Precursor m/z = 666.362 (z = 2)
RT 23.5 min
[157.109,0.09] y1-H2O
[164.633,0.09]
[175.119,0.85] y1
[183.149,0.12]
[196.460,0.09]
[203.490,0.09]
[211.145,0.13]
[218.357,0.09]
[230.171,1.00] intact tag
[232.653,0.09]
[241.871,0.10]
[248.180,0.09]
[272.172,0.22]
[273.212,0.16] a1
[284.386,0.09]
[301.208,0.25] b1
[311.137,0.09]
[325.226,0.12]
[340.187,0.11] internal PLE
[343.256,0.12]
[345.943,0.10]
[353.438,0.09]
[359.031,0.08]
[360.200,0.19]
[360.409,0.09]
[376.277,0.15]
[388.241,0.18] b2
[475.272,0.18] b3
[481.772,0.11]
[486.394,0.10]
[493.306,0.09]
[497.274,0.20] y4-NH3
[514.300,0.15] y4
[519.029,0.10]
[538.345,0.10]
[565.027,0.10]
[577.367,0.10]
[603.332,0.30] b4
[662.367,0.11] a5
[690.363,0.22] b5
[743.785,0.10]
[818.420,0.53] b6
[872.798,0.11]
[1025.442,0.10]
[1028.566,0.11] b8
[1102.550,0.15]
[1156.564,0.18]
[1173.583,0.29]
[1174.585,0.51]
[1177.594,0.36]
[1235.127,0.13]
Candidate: [TMT6plex]-ASSQSQPLER (almost certain, 99%)
Explained intensity: 48% | Cleavages seen: 8 of 9 | Protein match: Oxysterol-binding protein-related protein 2 (Osbpl2, Q8BX94) | Taxon: Mus musculus | Order not shown by the fragments: P7-L8

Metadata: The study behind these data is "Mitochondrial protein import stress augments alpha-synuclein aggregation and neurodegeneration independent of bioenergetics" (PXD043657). The sample analysed here came from Mus musculus. Recorded for this sample: material: spinal cord, Triton X-100 insoluble fraction; extract: 0.5% Triton X-100 insoluble fraction. The protease here was trypsin. The data come from Orbitrap Fusion Lumos.